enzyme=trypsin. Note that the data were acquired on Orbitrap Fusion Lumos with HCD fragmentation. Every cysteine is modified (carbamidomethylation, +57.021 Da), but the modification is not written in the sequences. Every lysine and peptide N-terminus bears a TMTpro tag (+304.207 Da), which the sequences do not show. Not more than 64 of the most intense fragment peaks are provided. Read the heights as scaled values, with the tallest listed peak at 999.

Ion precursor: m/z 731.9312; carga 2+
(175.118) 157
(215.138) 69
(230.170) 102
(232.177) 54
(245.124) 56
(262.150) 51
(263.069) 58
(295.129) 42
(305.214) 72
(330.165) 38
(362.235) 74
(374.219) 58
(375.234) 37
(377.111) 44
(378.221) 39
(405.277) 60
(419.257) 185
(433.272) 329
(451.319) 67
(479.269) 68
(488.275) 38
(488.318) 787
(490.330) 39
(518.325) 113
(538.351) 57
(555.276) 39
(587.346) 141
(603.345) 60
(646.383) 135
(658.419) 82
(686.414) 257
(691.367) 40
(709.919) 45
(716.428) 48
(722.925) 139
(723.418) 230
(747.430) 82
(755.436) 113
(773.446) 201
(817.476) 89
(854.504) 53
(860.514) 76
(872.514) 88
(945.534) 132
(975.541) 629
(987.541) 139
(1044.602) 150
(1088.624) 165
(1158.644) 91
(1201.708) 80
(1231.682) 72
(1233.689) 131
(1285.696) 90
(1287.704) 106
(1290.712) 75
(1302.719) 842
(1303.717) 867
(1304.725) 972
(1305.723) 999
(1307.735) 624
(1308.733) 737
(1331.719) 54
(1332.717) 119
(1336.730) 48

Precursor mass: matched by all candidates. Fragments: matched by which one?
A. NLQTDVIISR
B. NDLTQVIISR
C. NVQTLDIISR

NVQTLDIISR (C). b and y ions matched to peaks: 9 for A, 9 for B and 17 for C.

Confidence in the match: high
Assignments: 488.318: y4, 975.541: b6, 723.418: prec-NH3++, 419.257: b1, 1088.624: b7, 175.118: y1, 1044.602: y9, 722.925: prec-H2O++, 646.383: b3, 945.534: y8, 518.325: b2, 817.476: y7, 747.430: b4, 1201.708: b8, 860.514: b5, 305.214: whole tag, 603.345: y5, 245.124: y2-NH3, 262.150: y2, 716.428: y6, 490.330: a2, 330.165: int TLD, 375.234: y3